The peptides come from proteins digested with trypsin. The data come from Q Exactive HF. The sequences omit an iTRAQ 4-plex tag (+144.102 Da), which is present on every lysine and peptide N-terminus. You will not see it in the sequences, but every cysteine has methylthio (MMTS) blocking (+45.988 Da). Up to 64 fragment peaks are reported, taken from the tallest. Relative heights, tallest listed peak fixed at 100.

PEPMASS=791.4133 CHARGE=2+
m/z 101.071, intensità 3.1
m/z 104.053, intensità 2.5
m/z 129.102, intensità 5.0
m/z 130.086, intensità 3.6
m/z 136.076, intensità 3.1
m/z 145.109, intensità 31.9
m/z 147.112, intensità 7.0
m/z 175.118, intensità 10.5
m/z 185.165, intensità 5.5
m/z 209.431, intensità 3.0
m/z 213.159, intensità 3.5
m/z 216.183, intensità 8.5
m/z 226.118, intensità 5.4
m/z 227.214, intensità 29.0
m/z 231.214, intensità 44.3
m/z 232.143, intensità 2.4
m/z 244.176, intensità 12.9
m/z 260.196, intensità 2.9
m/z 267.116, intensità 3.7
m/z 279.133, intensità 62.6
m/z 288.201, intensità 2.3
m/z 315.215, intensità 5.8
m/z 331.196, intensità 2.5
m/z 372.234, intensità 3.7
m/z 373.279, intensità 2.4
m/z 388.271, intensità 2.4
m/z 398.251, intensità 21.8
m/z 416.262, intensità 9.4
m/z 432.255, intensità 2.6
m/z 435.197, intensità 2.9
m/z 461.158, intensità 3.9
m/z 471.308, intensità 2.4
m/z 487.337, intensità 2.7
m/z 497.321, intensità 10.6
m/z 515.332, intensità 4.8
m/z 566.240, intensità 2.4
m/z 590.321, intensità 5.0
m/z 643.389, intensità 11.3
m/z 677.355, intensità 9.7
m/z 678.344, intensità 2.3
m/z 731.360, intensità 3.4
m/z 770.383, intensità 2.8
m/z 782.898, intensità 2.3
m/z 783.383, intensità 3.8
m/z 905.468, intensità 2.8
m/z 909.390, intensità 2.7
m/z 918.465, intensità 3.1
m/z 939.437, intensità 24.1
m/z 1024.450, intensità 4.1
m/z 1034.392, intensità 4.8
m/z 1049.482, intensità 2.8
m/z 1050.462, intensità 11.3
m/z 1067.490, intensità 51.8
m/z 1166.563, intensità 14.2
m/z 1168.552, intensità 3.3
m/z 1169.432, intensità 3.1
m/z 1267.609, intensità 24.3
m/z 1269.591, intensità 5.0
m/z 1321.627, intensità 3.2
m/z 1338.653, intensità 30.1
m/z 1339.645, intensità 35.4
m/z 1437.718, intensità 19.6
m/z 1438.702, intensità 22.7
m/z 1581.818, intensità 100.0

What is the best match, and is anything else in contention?
#1 VATVQCLSGTGSLR [secure, 99%]

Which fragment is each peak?
175.118: y1; 288.201: y2; 432.255: y4; 590.321: y6; 677.355: y7; 939.437: y9; 1067.490: y10; 1166.563: y11; 1267.609: y12; 1338.653: y13; 244.176: b1; 315.215: b2; 416.262: b3; 515.332: b4; 643.389: b5; 905.468: b7; 1049.482: y10-H2O; 1050.462: y10-NH3; 1321.627: y13-NH3; 398.251: b3-H2O; 497.321: b4-H2O; 216.183: a1; 388.271: a3; 487.337: a4; 782.898: precursor-NH3²⁺; 1581.818: precursor; 101.071: imm(Q); 145.109: tag ion; 1339.645: y13 isotope

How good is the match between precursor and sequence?
Calculation gives m/z 791.4141, hence an error of -1.0 ppm.